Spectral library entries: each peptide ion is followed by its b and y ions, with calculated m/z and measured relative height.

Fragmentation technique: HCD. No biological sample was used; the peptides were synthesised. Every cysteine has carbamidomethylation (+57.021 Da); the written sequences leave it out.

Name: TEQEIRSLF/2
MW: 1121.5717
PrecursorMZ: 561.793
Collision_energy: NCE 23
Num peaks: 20
166.09 47 y1
231.10 67 b2
279.17 6 y2
359.16 16 b3
366.20 3 y3
379.20 3 b6(2+)
422.71 14 b7(2+)
446.75 45 y7(2+)
479.25 24 b8(2+)
488.20 17 b4
511.27 5 y8(2+)
522.30 30 y4
601.28 7 b5
635.39 32 y5
757.38 10 b6
764.43 44 y6
844.42 20 b7
892.49 100 y7
957.50 31 b8
1021.53 3 y8

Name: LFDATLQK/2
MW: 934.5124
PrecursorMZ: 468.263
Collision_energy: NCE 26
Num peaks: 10
147.11 12 y1
261.16 18 b2
275.17 7 y2
376.19 4 b3
388.26 4 y3
411.72 4 y7(2+)
489.30 7 y4
560.34 15 y5
675.37 100 y6
822.44 38 y7

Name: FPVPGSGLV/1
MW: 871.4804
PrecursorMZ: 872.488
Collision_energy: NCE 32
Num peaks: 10
245.13 11 b2
344.20 5 b3
441.25 2 b4
498.27 1 b5
529.30 100 y6
585.30 1 b6
628.37 4 y7
642.32 1 b7
725.42 2 y8
755.41 4 b8

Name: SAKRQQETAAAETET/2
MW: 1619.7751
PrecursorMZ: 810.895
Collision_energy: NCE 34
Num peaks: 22
120.07 13 y1
159.08 13 b2
249.11 15 y2
350.16 17 y3
414.72 7 b7(2+)
443.27 19 b4
465.24 24 b8(2+)
500.76 54 b9(2+)
536.28 100 b10(2+)
571.33 13 b5
571.80 81 b11(2+)
636.32 76 b12(2+)
686.84 35 b13(2+)
699.39 22 b6
751.37 26 b14(2+)
828.43 54 b7
929.48 26 b8
1000.52 59 b9
1071.55 87 b10
1142.59 70 b11
1271.63 81 b12
1372.68 9 b13

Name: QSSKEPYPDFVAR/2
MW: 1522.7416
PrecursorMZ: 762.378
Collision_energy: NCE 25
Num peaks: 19
175.12 5 y1
216.10 5 b2
246.16 2 y2
303.13 3 b3
345.22 1 y3
431.22 7 b4
492.29 14 y4
560.27 18 b5
611.32 4 y10(2+)
654.83 9 y11(2+)
698.35 6 y12(2+)
704.37 15 y6
820.38 3 b7
867.44 4 y7
964.49 100 y8
1032.46 3 b9
1093.53 22 y9
1221.63 5 y10
1308.66 5 y11

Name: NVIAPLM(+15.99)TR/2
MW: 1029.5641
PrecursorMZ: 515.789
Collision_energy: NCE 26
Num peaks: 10
214.12 62 b2
317.17 23 y5(2+)
327.20 32 b3
352.69 4 y6(2+)
398.24 9 b4
409.23 4 y7(2+)
536.29 1 y4
633.34 65 y5
704.38 69 y6
817.46 100 y7

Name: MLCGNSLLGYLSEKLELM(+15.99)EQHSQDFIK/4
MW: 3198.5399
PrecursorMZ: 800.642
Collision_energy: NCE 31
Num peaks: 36
147.11 29 y1
245.13 75 b2
260.20 14 y2
405.16 40 b3
407.27 29 y3
437.72 6 y7(2+)
522.29 9 y4
639.79 3 y10(2+)
650.35 5 y5
659.99 5 y16(3+)
696.33 6 y11(2+)
697.69 3 y17(3+)
737.38 25 y6
760.86 5 y12(2+)
771.05 18 y19(3+)
808.74 29 y20(3+)
817.40 15 y13(2+)
846.44 22 y21(3+)
874.44 28 y7
875.45 31 y22(3+)
881.45 14 y14(2+)
913.46 6 y23(3+)
932.47 29 y24(3+)
946.45 15 b9
980.79 20 b25(3+)
985.81 46 y25(3+)
989.48 43 y16(2+)
1002.50 9 y8
1023.51 9 y26(3+)
1046.03 34 y17(2+)
1131.54 12 y9
1156.07 100 y19(2+)
1212.61 48 y20(2+)
1269.15 14 y21(2+)
1312.67 5 y22(2+)
1391.66 6 y11

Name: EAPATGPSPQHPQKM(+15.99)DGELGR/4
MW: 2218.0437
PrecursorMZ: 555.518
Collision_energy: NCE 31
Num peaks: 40
175.12 3 y1
201.09 23 b2
232.14 8 y2
298.14 5 b3
345.22 22 y3
369.18 3 b4
382.86 5 y10(3+)
397.18 5 y7(2+)
428.54 6 y11(3+)
461.23 10 y8(2+)
470.22 3 b5
474.27 7 y4
503.58 40 y13(3+)
525.26 3 y9(2+)
527.25 7 b6
531.29 42 y5
532.59 12 y14(3+)
564.94 97 y15(3+)
573.78 96 y10(2+)
583.95 100 y16(3+)
617.63 57 y17(3+)
641.31 20 y18(3+)
642.31 37 y11(2+)
646.32 32 y6
673.66 20 y19(3+)
697.34 4 y20(3+)
706.34 5 y12(2+)
711.33 2 b8
713.86 2 b14(2+)
754.87 99 y13(2+)
787.38 4 b15(2+)
793.35 10 y7
798.38 41 y14(2+)
846.91 30 y15(2+)
875.42 38 y16(2+)
921.45 5 y8
925.94 19 y17(2+)
961.46 5 y18(2+)
1049.50 2 y9
1146.56 9 y10

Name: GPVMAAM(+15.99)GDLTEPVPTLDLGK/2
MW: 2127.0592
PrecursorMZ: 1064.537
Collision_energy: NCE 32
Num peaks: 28
147.11 3 y1
155.08 13 b2
204.13 11 y2
254.15 18 b3
317.22 12 y3
385.19 4 b4
432.25 15 y4
456.23 8 b5
527.26 9 b6
545.33 8 y5
646.38 5 y6
674.30 4 b7
731.32 2 b8
743.43 100 y7
842.50 3 y8
846.35 4 b9
939.55 45 y9
959.43 2 b10
1068.59 10 y10
1169.64 14 y11
1189.52 4 b12
1282.73 9 y12
1385.64 4 b14
1397.75 4 y13
1454.77 17 y14
1601.81 6 y15
1672.85 8 y16
1743.88 2 y17

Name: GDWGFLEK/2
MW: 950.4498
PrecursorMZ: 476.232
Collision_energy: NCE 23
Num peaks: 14
147.11 12 y1
173.06 29 b2
276.16 10 y2
359.14 7 b3
389.24 13 y3
390.21 100 y6(2+)
416.16 6 b4
447.72 9 y7(2+)
536.31 18 y4
563.22 4 b5
593.33 87 y5
676.31 2 b6
779.41 58 y6
805.35 3 b7

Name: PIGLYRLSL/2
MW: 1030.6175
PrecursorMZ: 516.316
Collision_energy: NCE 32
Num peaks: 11
132.10 5 y1
211.14 12 b2
219.13 3 y2
268.17 7 b3
332.22 3 y3
488.32 2 y4
651.38 9 y5
764.47 4 y6
821.49 100 y7
900.53 1 b8
934.57 31 y8

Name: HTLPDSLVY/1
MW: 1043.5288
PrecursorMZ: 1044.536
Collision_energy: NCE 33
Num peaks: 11
239.11 100 b2
281.15 4 y2
352.20 46 b3
449.25 1 b4
481.27 2 y4
564.28 21 b5
651.31 17 b6
693.35 41 y6
764.39 27 b7
806.43 18 y7
863.46 37 b8